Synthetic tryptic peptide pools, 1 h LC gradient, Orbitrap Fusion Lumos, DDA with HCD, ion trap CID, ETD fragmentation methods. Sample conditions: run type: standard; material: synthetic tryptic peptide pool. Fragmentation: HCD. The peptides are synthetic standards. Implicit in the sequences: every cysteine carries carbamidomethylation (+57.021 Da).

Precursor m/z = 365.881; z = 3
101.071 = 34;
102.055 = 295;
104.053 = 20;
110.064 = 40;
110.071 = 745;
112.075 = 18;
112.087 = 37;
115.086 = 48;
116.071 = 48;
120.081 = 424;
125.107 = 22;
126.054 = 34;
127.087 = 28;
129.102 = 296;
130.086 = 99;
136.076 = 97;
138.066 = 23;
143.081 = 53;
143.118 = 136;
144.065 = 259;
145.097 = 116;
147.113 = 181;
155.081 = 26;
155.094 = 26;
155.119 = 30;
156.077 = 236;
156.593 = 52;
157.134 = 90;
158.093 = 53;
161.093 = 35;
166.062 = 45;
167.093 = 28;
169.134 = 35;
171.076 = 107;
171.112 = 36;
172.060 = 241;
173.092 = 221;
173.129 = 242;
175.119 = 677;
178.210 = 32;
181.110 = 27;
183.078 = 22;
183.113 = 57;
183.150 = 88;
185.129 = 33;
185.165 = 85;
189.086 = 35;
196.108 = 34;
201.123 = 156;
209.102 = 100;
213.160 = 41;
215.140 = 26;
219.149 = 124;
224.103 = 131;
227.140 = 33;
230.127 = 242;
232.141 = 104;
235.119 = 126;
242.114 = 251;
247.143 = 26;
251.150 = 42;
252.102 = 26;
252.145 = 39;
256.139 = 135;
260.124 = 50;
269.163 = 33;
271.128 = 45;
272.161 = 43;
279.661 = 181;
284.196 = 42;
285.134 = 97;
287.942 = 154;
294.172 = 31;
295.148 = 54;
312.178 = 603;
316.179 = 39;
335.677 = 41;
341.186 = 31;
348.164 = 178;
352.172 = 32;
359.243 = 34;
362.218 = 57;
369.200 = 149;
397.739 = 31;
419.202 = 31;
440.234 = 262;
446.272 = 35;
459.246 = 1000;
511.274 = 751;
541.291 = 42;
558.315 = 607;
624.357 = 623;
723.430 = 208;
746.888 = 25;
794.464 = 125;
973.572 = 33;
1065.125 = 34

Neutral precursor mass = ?
In daltons, 1094.621, from (m/z − 1.00728) × 3.

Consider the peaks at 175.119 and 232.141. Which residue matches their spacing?
The residue mass of glycine (G) is 57.021, which matches the gap of 57.022.

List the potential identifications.
LSTAVLAAHGR (prob. 0.99)

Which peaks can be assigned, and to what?
110.07 = imm. H | 112.09 = imm. R-NH3 | 158.09 = y1-NH3 | 173.13 = a2 | 175.12 = y1 | 183.11 = b2-H2O | 201.12 = b2 | 232.14 = y2 | 242.11 = int(STA-H2O) | 256.14 = y5^2 | 260.12 = int(STA) | 272.16 = int(TAV) | 284.20 = int(AVL) | 352.17 = y3-NH3 | 362.22 = y7^2 | 369.20 = y3 | 397.74 = y8^2 | 440.23 = y4 | 511.27 = y5 | 624.36 = y6 | 723.43 = y7 | 794.46 = y8

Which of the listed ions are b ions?
b2.